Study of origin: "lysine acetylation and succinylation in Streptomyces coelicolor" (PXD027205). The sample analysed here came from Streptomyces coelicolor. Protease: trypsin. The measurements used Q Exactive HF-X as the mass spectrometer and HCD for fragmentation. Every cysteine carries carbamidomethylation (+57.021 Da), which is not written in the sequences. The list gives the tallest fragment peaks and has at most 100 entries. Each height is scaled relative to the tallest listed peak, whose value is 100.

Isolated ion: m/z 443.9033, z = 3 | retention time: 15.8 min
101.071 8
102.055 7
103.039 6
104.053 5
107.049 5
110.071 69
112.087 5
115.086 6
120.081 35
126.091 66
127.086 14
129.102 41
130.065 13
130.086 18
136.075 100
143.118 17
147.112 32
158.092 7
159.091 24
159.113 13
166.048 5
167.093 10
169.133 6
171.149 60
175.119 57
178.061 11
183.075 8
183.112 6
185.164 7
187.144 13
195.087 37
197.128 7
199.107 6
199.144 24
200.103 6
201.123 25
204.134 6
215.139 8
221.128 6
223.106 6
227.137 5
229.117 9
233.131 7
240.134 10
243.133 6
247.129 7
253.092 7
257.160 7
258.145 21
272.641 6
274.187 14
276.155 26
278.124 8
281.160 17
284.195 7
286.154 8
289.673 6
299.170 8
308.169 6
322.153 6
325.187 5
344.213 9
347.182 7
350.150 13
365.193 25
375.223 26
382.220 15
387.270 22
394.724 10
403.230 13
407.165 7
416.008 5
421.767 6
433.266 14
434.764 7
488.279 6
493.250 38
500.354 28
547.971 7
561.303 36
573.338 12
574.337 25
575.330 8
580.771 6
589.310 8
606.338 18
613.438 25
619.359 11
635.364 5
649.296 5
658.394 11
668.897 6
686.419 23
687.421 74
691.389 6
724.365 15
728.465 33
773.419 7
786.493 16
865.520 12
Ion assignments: y1 +K = 147.112; y2 +E = 276.155; y3 +V = 375.223; y4 +W = 561.303; y5 +Y = 724.365; b2 +GH = 195.087; b3 +K[Acetyl] = 365.193; b4 +Q = 493.250; b4 2+ = 247.129; b5 +L = 606.338; y1-H2O = 129.102; y1-NH3 = 130.086; y2-H2O = 258.145; y4-NH3 2+ = 272.641; b3-H2O = 347.182; b5-NH3 = 589.310; a2 = 167.093; immonium Q = 101.071; immonium E = 102.055; immonium H = 110.071; immonium K(ac)-NH3 = 126.091; immonium Y = 136.075; immonium K(ac) = 143.118; immonium W = 159.091
Sequence: GHK[Acetyl]QLYWVEK (prob. 99%)
PTMs: acetylation on K3; Molecular formula: C63H92N16O16; Explained intensity: 41%; Backbone bonds with an ion: 8 of 9; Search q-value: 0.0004; Taxon: Streptomyces coelicolor; Order not shown by the fragments: G1-H2